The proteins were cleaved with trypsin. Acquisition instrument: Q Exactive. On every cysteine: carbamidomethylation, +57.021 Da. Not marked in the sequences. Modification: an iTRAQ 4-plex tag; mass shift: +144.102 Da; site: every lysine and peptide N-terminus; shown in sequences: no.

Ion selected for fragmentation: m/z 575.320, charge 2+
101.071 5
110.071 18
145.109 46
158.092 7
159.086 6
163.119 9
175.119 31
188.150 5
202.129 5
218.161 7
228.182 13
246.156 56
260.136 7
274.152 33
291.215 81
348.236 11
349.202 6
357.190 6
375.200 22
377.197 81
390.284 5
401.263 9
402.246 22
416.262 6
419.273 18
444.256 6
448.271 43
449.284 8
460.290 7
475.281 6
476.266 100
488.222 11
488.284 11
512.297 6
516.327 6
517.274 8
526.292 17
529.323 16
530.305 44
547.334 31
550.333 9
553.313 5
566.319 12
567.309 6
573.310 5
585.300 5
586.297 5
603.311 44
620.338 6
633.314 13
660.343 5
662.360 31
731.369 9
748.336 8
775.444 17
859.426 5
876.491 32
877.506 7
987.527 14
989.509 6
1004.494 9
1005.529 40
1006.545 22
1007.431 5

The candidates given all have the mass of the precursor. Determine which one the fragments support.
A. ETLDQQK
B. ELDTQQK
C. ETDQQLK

(A)
Matched ions (b and y): 12 for A, 8 for B and 6 for C.

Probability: 0.99
Peak identities: 291.22 is y(1) | 246.16 is a(1) | 145.11 is intact tag | 603.31 is b(4) | 530.31 is y(3)-NH3 | 274.15 is b(1) | 876.49 is y(6) | 547.33 is y(3) | 662.36 is y(4) | 375.20 is b(2) | 402.25 is y(2)-NH3 | 419.27 is y(2) | 775.44 is y(5) | 529.32 is y(3)-H2O | 566.32 is parent-H2O²⁺ | 488.28 is b(3) | 731.37 is b(5) | 401.26 is y(2)-H2O | 460.29 is a(3) | 357.19 is b(2)-H2O | 859.43 is b(6) | 585.30 is b(4)-H2O | 101.07 is Q immonium